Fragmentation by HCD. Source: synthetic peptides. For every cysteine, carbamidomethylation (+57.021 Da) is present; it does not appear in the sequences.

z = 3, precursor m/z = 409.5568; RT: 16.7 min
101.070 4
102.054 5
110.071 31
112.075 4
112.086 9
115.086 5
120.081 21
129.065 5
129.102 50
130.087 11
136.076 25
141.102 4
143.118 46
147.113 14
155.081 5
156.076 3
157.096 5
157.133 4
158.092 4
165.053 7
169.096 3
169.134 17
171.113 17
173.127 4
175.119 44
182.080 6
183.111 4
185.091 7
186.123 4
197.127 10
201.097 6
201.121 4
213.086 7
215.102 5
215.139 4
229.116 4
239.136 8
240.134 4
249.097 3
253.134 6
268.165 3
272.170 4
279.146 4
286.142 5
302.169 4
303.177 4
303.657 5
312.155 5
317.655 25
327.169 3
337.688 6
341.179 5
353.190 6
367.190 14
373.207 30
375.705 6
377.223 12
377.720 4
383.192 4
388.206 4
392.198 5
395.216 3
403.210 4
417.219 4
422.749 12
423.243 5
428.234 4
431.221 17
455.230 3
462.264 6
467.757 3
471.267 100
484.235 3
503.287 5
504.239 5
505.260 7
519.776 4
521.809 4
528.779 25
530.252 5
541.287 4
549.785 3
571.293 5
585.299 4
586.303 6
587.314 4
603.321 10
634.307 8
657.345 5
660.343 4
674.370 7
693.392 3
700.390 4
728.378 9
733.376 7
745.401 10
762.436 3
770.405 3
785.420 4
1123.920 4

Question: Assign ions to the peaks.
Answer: [(175.119, "y1 +R"), (302.169, "y6^2+"), (674.370, "y7 +A"), (337.688, "y7^2+"), (745.401, "y8 +A"), (373.207, "y8^2+"), (471.267, "y10^2+ +PV"), (528.779, "y11^2+ +D"), (171.113, "b2 +AV"), (286.142, "b3 +D"), (383.192, "b4 +P"), (158.092, "y1-NH3"), (586.303, "y6-NH3"), (657.345, "y7-NH3"), (728.378, "y8-NH3"), (462.264, "y10-H2O^2+"), (519.776, "y11-H2O^2+"), (143.118, "a2"), (268.165, "internal-PVA"), (312.155, "internal-VDP"), (112.086, "immonium R-NH3")]

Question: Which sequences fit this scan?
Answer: AVDPVAAGSGARR
Confidence: almost certain, 99%

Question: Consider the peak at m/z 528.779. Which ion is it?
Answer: The signal at m/z 528.779 is annotated y11^2+: the last 11 residues (DPVAAGSGARR), charge 2+.

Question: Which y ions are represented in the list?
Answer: y1, y6, y7, y8, y10 and y11.